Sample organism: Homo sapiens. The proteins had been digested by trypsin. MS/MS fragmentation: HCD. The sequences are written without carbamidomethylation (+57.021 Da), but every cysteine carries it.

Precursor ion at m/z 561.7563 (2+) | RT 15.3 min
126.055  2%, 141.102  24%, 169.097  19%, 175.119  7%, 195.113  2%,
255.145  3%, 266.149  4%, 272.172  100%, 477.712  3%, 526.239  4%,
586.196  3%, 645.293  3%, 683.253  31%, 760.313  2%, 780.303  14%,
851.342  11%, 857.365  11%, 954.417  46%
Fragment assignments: 272.172 is y2 | 954.417 is y8 | 683.253 is int(PPDEED) | 141.102 is a2 | 169.097 is b2 | 851.342 is b8 | 857.365 is y7 | 175.119 is y1 | 526.239 is y9^2 | 266.149 is b3 | 477.712 is y8^2 | 586.196 is int(PDEED) | 255.145 is y2-NH3 | 195.113 is int(PP) | 760.313 is y6
Likeliest peptide: APPPDEEDPR
Assignment confidence: 99%
Modified residues: none; Molecular formula: C47H71N13O19; Mass error: -0.8 ppm; Share of listed intensity explained: 93%; Bond coverage: 6 of 9; Order taken from the database: D5-D8